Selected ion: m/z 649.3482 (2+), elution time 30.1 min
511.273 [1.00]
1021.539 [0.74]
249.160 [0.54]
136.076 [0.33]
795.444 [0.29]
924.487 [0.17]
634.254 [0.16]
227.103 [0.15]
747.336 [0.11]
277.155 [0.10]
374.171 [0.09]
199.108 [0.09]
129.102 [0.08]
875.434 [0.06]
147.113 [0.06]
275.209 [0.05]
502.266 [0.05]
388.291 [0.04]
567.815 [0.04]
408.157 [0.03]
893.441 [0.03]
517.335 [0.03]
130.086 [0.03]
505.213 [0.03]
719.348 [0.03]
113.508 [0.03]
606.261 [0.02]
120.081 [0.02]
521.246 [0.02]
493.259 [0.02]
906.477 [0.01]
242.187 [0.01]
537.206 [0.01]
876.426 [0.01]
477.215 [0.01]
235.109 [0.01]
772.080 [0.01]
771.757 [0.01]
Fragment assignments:
mz,ion
147.113,y1 +K
275.209,y2 +K
388.291,y3 +I
517.335,y4 +E
795.444,y6 +FM
924.487,y7 +E
1021.539,y8 +P
511.273,y8^2
567.815,y9^2 +L
277.155,b2 +YL
129.102,y1-H2O
130.086,y1-NH3
906.477,y7-H2O
502.266,y8-H2O^2
249.160,a2
199.108,internal PE-CO
227.103,internal PE
242.187,internal IK
374.171,internal PEF
408.157,internal EFM
505.213,internal PEFM
521.246,internal FMEI
537.206,internal EFME
634.254,internal PEFME
747.336,internal PEFMEI
120.081,immonium F
136.076,immonium Y
Candidate peptides:
#1 YLPEFMEIKK, confident
Modified residues: none
Molecular formula: C62H96N12O16S
Calculated mass: 1296.6788 Da
Bonds covered: 8 of 9
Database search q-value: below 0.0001
Source protein: Uroporphyrinogen decarboxylase (hemE, F0R9P1)
Protein positions: 30-39
Precursor neutral mass: 1296.682 Da
Order taken from the database: F5-M6

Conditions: The study covers Cellulophaga lytica and Pseudosulfitobacter pseudonitzschiae. Proteins were digested with trypsin. The instrument in this experiment was Orbitrap Exploris 480; ions were fragmented by HCD.